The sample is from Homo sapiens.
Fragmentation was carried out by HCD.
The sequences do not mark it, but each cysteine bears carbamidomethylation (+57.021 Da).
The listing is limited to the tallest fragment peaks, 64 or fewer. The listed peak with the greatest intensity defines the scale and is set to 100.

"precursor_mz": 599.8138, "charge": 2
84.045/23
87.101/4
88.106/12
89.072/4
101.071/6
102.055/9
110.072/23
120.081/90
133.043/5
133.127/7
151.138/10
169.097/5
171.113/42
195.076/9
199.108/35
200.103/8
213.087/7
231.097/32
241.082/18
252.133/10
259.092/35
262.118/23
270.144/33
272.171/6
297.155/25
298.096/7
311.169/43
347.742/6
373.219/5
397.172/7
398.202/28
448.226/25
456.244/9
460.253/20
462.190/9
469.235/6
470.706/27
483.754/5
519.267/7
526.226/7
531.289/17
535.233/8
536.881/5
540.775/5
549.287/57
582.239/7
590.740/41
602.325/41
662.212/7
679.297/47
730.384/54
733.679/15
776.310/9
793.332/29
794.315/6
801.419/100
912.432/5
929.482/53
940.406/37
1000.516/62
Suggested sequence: TPAQAQAASTPR
Estimated probability: 0.99
Other candidates: n/a
PTMs: none | Chemical formula: C49H83N17O18 | Theoretical neutral mass: 1197.6102 Da | Precursor error: +2.4 ppm | Intensity explained: 50% | Cleavages seen: 10 of 11 | Source protein: Treacle protein (TCOF1, Q13428) | Measured neutral mass: 1197.613 Da
Interpreted peaks: 272.171 (y2), 373.219 (y3), 460.253 (y4), 531.289 (y5), 602.325 (y6), 730.384 (y7), 801.419 (y8), 929.482 (y9), 1000.516 (y10), 549.287 (y11^2+), 199.108 (b2), 270.144 (b3), 398.202 (b4), 469.235 (b5), 456.244 (y9-H2O^2+), 540.775 (y11-NH3^2+), 252.133 (b3-H2O), 171.113 (a2), 169.097 (int. PA), 200.103 (int. AQ), 297.155 (int. PAQ), 84.045 (imm(Q-NH3)), 101.071 (imm(Q))